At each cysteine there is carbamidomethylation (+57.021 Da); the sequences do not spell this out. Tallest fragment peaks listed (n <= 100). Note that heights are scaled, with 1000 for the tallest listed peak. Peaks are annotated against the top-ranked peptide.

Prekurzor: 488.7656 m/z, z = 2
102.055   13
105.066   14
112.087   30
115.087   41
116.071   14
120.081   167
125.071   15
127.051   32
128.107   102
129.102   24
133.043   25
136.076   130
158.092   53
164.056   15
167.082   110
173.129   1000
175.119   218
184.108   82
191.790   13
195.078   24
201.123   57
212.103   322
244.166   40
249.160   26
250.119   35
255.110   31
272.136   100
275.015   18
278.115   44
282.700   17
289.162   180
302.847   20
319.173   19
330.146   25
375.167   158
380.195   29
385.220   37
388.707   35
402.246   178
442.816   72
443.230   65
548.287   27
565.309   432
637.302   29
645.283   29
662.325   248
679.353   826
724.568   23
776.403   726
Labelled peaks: imm. R-17 112.09, imm. Y 136.08, y1-17 158.09, a2 173.13, y1 175.12, internal PN-28 184.11, b2 201.12, internal PN 212.10, internal NY-28 250.12, y2-17 272.14, internal NY 278.12, y2 289.16, internal PNY 375.17, y6-17(2+) 380.20, y3-17 385.22, y6(2+) 388.71, y3 402.25, y4-17 548.29, y4 565.31, y5-17 662.33, y5 679.35, y6 776.40
Proposed peptide: SIPNYINR
Confidence in the match: firm, 99%
PTMs: none
Theoretical neutral mass: 975.5138 Da
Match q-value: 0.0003

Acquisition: Cleavage enzyme: trypsin. MS used: Q Exactive.